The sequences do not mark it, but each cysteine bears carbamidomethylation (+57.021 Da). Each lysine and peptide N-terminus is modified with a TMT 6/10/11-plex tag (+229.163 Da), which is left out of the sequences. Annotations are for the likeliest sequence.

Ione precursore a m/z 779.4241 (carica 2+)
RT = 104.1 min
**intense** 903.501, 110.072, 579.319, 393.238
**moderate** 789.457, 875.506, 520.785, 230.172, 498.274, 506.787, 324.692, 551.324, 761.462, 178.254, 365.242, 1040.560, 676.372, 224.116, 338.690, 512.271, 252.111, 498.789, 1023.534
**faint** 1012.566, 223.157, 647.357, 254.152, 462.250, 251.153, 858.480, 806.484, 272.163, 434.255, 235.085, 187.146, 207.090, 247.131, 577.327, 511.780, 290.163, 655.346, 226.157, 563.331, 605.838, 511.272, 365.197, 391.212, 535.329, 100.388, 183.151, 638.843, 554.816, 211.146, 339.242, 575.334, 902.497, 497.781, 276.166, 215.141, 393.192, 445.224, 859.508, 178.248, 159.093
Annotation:
- y2 +ID, 247.131
- y6, 655.346
- b1 +Y, 393.238
- b2 +W, 579.319
- b3 +P, 676.372
- b4 +L, 789.457
- b5 +N, 903.501
- b6 +H, 1040.560
- b6^2+, 520.785
- b7^2+ +I, 577.327
- b8^2+ +G, 605.838
- b6-NH3, 1023.534
- b6-H2O^2+, 511.780
- b6-NH3^2+, 512.271
- b9-H2O^2+, 647.357
- a1, 365.242
- a2, 551.324
- a4, 761.462
- a5, 875.506
- a6, 1012.566
- int PL-CO, 183.151
- int TI-CO, 187.146
- int PL, 211.146
- int TI, 215.141
- int HI-CO, 223.157
- int NH-CO, 224.116
- int HI, 251.153
- int NH, 252.111
- int IGT-H2O, 254.152
- int IGT, 272.163
- int LNH, 365.197
- int PLNH, 462.250
- int WPLN, 511.272
- int PLNHI, 575.334
- imm H, 110.072
- imm W, 159.093
- intact tag, 230.172
Proposed peptide: YWPLNHIGTID
Conf.: 99%
Next best: none in contention
Mass error: +9.4 ppm
Share of listed intensity explained: 81%
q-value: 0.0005
Source protein: Signal peptidase I (Dhaf_2722, B8FWD6)
Residues: 179-189
Measured neutral mass: 1556.834 Da
Stretches of unproven order: I10-D11

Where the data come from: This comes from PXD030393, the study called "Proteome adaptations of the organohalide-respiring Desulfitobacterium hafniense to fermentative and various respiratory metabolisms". organism=Desulfitobacterium hafniense DCB-2. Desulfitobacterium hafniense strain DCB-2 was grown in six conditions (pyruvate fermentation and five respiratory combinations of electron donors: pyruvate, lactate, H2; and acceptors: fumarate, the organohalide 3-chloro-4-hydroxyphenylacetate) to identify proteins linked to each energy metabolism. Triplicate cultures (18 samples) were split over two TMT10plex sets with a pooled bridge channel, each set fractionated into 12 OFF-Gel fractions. The sample was digested using trypsin. Instrument: Orbitrap Fusion Lumos; fragmentation: HCD.